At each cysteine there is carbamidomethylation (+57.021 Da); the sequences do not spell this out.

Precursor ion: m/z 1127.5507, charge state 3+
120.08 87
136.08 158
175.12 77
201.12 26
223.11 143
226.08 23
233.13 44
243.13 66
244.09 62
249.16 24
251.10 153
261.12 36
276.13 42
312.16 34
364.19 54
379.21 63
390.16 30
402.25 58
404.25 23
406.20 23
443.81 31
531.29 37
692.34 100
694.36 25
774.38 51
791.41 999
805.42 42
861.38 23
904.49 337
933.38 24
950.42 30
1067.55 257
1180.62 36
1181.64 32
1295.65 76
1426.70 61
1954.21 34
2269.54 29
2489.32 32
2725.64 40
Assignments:
immonium F 120.08
immonium Y 136.08
y1 175.12
int. SI 201.12
a2 223.11
int. NE-H2O 226.08
int. PY-CO 233.13
int. LE 243.13
int. NE 244.09
b2 251.10
int. PY 261.12
int. FQ 276.13
b3 364.19
int. PYE 390.16
y3 402.25
int. YLE 406.20
y4 531.29
y5 694.36
y6-NH3 774.38
y6 791.41
y7 904.49
y8 1067.55
y9 1180.62
y10 1295.65
y11 1426.70
Match: SYLESISTEELFQLANEMDLYLPYELNR
Assignment confidence: strong
Formula: C152H230N34O51S
Share of listed intensity explained: 84%
Bond coverage: 12 of 27
From protein: DUF4912 domain-containing protein (FUT82_06125, A0A0B7GQR7)
Residues: 6-33

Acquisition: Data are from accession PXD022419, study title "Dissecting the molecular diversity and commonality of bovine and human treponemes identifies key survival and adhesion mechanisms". Recorded for this sample: material: cell pellet. Digest: trypsin. The experiment used Q Exactive as its mass spectrometer.